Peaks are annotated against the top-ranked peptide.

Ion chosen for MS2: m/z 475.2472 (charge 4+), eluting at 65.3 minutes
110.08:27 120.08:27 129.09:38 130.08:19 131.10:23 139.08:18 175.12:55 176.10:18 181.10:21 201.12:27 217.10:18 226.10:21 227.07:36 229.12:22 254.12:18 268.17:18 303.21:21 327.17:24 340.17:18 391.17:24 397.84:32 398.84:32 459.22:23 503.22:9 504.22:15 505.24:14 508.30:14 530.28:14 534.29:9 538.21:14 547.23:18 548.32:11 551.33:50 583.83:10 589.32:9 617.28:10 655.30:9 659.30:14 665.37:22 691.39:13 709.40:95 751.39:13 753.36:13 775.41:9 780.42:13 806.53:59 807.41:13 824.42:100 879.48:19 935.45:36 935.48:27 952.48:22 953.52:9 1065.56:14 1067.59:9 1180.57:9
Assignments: 120.08 -> F immonium | 175.12 -> y1 | 303.21 -> y2 | 391.17 -> b3 | 534.29 -> y4-NH3 | 551.33 -> y4 | 691.39 -> y6-H2O | 709.40 -> y6 | 807.41 -> y7-NH3 | 824.42 -> y7 | 935.45 -> y8-NH3 | 952.48 -> y8 | 1065.56 -> y9 | 1180.57 -> y10
Likeliest peptide: M(ox)KDILTDIQDGTFTKR - 99%
Mods: oxidation on M1
Calculated mass: 1896.9615 Da
Protein match: Ketol-acid reductoisomerase (NADP(+)) (ilvC, Q57179)
Location: 276-291
Order taken from the database: M1-D3, I4-T6, G11-T12, F13-T14

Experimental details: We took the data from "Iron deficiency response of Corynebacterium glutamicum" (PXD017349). The sample derives from Corynebacterium glutamicum ATCC 13032. The sample was digested using trypsin. MS used: TripleTOF 6600.